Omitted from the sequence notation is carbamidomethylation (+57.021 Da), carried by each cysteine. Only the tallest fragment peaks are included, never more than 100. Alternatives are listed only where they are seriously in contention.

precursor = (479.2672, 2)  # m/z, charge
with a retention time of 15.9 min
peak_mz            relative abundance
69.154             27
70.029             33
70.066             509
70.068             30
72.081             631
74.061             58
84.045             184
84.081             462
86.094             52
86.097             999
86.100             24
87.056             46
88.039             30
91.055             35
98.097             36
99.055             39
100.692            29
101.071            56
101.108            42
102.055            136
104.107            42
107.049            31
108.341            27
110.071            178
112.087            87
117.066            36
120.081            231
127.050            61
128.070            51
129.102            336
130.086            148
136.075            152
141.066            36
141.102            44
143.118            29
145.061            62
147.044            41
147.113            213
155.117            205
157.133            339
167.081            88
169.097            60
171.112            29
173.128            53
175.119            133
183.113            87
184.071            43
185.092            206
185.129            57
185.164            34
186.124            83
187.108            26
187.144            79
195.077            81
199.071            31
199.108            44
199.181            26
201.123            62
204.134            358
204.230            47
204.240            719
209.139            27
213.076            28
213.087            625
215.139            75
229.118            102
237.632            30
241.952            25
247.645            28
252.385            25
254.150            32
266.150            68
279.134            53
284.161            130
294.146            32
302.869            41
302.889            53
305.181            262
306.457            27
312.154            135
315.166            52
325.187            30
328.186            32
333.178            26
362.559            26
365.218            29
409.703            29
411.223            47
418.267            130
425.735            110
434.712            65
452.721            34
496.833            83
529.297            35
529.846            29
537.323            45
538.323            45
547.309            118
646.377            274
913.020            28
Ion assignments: {"147.113": "y1 +K", "204.134": "y2 +G", "305.181": "y3 +T", "418.267": "y4 +I", "547.309": "y5 +E", "646.377": "y6 +V", "213.087": "b2 +(+26)-EG", "312.154": "b3 +V", "411.223": "b4 +V", "129.102": "y1-18", "130.086": "y1-17", "186.124": "y2-18", "187.108": "y2-17", "201.123": "y4-17^2", "529.297": "y5-18", "195.077": "b2-18", "294.146": "b3-18", "128.070": "a1", "185.092": "a2", "284.161": "a3", "187.144": "internal IT-28", "215.139": "internal IT", "229.118": "internal VE", "328.186": "internal VVE", "72.081": "imm(V)", "74.061": "imm(T)", "84.045": "imm(E-18)", "84.081": "imm(K-17)", "86.097": "imm(L/I)", "101.108": "imm(K)", "102.055": "imm(E)"}
Proposed peptide: (+26)-EGVVEITGK
Chance of being right: 85%
Runners-up: another sequence or form, 15%
PTMs: an acetaldehyde adduct on the N-terminus
Calculated mass: 956.5179 Da
Error: +2.1 ppm
Explained intensity: 55%
Backbone bonds with an ion: 7 of 8
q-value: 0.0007
Taxon: Mus musculus
Neutral mass: 956.520 Da

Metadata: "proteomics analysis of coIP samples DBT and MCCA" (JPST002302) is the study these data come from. Organism: Mus musculus. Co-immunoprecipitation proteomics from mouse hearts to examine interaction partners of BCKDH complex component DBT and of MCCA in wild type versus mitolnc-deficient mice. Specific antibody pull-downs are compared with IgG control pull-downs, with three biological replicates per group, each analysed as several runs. Experimental condition: genotype: wild type; treatment: IgG control pull-down. The proteins were cleaved with trypsin. Run on Q Exactive, fragmented with HCD.